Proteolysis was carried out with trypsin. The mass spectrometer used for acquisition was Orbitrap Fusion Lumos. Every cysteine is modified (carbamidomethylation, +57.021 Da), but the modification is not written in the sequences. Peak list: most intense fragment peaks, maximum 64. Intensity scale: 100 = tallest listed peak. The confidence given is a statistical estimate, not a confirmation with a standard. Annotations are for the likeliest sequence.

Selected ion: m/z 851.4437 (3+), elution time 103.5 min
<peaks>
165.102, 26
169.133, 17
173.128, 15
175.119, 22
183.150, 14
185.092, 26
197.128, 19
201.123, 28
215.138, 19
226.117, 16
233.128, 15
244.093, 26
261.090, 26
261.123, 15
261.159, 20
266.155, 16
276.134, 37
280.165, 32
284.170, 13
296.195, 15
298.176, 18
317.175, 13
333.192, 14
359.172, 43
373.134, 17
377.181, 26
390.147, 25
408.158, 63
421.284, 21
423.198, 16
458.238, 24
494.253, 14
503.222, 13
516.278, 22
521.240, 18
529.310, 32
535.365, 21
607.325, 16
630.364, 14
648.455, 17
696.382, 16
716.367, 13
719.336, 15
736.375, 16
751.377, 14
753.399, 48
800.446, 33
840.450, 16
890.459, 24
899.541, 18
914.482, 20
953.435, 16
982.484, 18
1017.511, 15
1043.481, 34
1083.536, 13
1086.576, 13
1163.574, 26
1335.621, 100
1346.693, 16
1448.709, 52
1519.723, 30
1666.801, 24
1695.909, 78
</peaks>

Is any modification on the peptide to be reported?
No, none to report.

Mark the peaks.
y12 = 1335.621 | y13 = 1448.709 | y7 = 753.399 | b3-H2O = 359.172 | b2 = 276.134 | IPS-H2O internal = 280.165 | y14 = 1519.723 | y10 = 1163.574 | b3 = 377.181 | y15 = 1666.801 | y8 = 890.459 | b4-H2O = 458.238 | PSIFA internal = 516.278 | y18++ = 982.484 | IPS internal = 298.176 | y6 = 696.382 | y7-NH3 = 736.375 | y14-H2O++ = 751.377 | b10-H2O = 1086.576 | y2 = 284.170

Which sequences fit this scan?
  FQTVIPSIFAIGDCIHGPMLAHK [0.99]